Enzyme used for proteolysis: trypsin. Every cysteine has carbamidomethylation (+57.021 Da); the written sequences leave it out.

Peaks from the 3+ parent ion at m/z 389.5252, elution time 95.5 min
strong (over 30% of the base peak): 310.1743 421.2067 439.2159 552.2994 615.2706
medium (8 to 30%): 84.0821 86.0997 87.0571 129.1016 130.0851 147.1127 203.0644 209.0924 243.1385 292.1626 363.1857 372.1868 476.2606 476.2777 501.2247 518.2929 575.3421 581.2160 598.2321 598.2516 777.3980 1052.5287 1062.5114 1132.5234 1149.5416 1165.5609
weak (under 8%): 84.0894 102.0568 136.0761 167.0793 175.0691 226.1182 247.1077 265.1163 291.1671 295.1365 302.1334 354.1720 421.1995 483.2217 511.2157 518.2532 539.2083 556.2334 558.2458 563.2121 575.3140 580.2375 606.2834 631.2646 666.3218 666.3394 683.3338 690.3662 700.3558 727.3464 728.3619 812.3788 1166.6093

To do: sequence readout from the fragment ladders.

With a charge of 3+, the precursor at m/z 389.5252 amounts to 1165.554 Da as a neutral molecule.

y series, reading in from the C-terminus, initial value water plus a proton (19.018):
y1 147.1127: +128.0949 = K
y2 310.1743: +163.0616 = Y
y3 439.2159: +129.0416 = E
y4 552.2994: +113.0835 = L/I
y5 666.3394: +114.0400 = N
y 1052.5287: +386.1893 = an unassigned stretch
From the last y ion to the whole peptide (MH+): 114.03 = N

We read the b series from the N-terminus, starting from a proton (1.007):
b 372.1868: +371.1795 = an unassigned stretch
b 501.2247: +129.0379 = E
b 615.2706: +114.0459 = N
b 728.3619: +113.0913 = L/I
From the final b ion to the full peptide (MH+, water subtracted): 420.19 = an unassigned stretch

From b 372.1868, y 1052.5287 and the neutral mass: 257.15 = a gap consistent with E + K, or R + T

These steps get as far as N<257.15>ENLEYK, leaving the gaps open. Any L could be I.

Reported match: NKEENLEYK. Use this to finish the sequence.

- KE: calculated 257.138, observed 257.15
Calculated mass 1165.562 Da; observed 1165.554 Da.

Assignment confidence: almost certain
What each peak is:
y1-18 129.10
y1-17 130.09
Y immonium 136.08
y1 147.11
b2-17 226.12
y2-18 292.16
y2 310.17
b3-18 354.17
b3 372.19
y3-18 421.21
y3 439.22
b4-18 483.22
b4 501.22
y8-17(2+) 518.25
y4 552.30
b5-17 598.25
b5 615.27
y5 666.34
a6 700.36
b6 728.36
y8 1052.53